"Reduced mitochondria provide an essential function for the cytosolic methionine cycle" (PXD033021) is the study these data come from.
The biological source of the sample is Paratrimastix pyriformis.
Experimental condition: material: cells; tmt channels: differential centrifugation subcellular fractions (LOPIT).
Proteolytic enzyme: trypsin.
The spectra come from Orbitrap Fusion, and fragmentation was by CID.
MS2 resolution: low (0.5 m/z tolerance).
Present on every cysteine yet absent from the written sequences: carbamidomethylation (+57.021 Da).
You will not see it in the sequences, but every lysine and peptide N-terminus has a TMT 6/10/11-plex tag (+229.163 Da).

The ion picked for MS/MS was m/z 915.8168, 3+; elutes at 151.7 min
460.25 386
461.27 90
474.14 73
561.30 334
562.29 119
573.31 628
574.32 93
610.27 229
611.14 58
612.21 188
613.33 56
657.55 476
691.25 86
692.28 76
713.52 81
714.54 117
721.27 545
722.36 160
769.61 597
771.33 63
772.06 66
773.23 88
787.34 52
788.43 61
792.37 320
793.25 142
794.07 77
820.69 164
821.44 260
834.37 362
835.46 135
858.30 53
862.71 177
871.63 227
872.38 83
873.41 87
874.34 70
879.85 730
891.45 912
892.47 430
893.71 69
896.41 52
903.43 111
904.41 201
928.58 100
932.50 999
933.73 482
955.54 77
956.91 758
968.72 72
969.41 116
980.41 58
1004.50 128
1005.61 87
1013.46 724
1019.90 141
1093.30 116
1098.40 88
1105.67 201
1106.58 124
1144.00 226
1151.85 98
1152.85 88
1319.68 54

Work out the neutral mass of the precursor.
Neutral mass = 3 × (m/z − 1.00728) = 2744.429 Da.

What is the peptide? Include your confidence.
  DEVPVYPGQVLDVTIGLCTPTSR - 99%

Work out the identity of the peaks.
460.25 [y4], 561.30 [y5], 721.27 [y6], 834.37 [y7], 891.45 [y8], 1004.50 [y9], 1105.67 [y10], 1319.68 [y12], 474.14 [b2], 573.31 [b3], 932.50 [b6], 657.55 [b10(2+)], 771.33 [b12(2+)], 871.63 [b14(2+)], 956.91 [b16(2+)], 1013.46 [b17(2+)], 1093.30 [b18(2+)], 1144.00 [b19(2+)], 873.41 [y8-18], 862.71 [b14-18(2+)], 461.27 [y4 M+1], 562.29 [y5 M+1], 574.32 [b3 M+1], 722.36 [y6 M+1], 835.46 [y7 M+1], 892.47 [y8 M+1], 1005.61 [y9 M+1], 1106.58 [y10 M+1]

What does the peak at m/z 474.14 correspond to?
The ion observed at m/z 474.14 is b2. It represents the first 2 residues (DE), charge 1+.